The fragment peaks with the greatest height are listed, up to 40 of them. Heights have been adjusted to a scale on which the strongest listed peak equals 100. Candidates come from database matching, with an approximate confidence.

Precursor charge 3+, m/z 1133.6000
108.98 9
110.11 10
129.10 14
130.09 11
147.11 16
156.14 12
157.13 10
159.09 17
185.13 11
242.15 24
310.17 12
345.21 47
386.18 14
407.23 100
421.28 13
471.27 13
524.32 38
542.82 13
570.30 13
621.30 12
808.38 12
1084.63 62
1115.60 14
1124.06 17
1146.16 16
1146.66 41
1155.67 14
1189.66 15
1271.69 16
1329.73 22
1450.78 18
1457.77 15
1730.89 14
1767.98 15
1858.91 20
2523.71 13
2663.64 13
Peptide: LAGAWASEAYSPQ(+0.98)GLKPVVSTEAPPIIFATPTK
Estimated probability: 0.65
Other contenders: LAGAWASEAYSPQGLKPVVSTEAPPIIFATPTK via the M+1 peak (0.10)
Precursor neutral mass: 3397.778 Da
Fragment ions, taking the likeliest candidate: y1+ at 147.11, y3+ at 345.21, y10+ at 1084.63, y10++ at 542.82, y11+ at 1155.67, y17+ at 1767.98, y22++ at 1146.66, y24++ at 1271.69, y28++ at 1450.78, b2+ at 185.13, b3+ at 242.15, b6+ at 570.30, y1-H2O+ at 129.10, y1-NH3+ at 130.09, a2+ at 157.13, int. AGAW at 386.18, int. PPII at 421.28, imm. W at 159.09

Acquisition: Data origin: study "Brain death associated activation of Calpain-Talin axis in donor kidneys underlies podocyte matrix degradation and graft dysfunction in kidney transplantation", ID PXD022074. The sample derives from Homo sapiens. Recorded for this sample: run type: fraction series; material: kidney cortex biopsy, pooled; fraction: gel slice 23. The digest was prepared with trypsin. Instrument for these spectra: Q Exactive HF.